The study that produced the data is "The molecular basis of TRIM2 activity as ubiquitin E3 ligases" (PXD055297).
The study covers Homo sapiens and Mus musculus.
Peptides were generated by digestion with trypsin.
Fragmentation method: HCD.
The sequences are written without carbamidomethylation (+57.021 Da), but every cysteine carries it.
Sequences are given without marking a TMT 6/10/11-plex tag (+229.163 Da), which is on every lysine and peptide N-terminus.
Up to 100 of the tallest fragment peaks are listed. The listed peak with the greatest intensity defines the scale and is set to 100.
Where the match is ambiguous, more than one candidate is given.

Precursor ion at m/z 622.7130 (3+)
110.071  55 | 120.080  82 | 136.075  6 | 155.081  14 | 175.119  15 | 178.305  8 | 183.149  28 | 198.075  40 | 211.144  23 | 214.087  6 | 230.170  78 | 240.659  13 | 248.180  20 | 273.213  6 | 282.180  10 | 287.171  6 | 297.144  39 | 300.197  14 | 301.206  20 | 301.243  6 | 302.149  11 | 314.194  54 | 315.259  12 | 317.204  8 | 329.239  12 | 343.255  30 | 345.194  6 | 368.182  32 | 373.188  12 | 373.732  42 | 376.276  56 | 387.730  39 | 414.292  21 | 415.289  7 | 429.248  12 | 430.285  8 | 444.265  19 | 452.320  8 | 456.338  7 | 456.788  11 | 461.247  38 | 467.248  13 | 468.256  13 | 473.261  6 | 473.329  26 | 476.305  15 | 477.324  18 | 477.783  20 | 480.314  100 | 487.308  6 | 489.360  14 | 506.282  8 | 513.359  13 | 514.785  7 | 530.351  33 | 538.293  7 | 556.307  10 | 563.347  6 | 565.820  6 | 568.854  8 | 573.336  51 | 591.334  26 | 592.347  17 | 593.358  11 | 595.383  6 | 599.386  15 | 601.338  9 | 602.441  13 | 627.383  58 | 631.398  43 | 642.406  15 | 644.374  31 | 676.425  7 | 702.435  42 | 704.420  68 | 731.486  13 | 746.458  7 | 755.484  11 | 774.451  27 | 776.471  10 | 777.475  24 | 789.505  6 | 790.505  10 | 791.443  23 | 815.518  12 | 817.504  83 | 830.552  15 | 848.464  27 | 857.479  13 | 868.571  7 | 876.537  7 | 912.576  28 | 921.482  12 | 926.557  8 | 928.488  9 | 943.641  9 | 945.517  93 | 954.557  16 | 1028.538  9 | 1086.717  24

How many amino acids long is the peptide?
It contains 13 residues.

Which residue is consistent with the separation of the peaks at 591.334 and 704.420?
The distance between the peaks is 113.086, which fits the residue mass of leucine or isoleucine (L/I), 113.084.

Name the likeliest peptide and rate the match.
VDFILHPLATGPK (firm, 99%)

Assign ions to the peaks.
110.071 (imm(H)); 120.080 (imm(F)); 230.170 (cleaved tag); 282.180 (internal PLA); 301.243 (a1); 329.239 (b1); 376.276 (y1); 444.265 (b2); 456.788 (y7^2+); 473.329 (y2); 477.783 (b6^2+); 530.351 (y3); 591.334 (b3); 631.398 (y4); 676.425 (a4); 702.435 (y5); 704.420 (b4); 789.505 (a5); 815.518 (y6); 817.504 (b5); 912.576 (y7); 954.557 (b6)

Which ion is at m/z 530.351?
The signal at m/z 530.351 is annotated y3: the last 3 residues (GPK), charge 1+.

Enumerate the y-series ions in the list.
y1, y2, y3, y4, y5, y6 and y7.

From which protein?
Carboxypeptidase Z (Cpz, Q8R4V4, Mus musculus), residues 582 to 594.

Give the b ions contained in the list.
b1, b2, b3, b4, b5 and b6.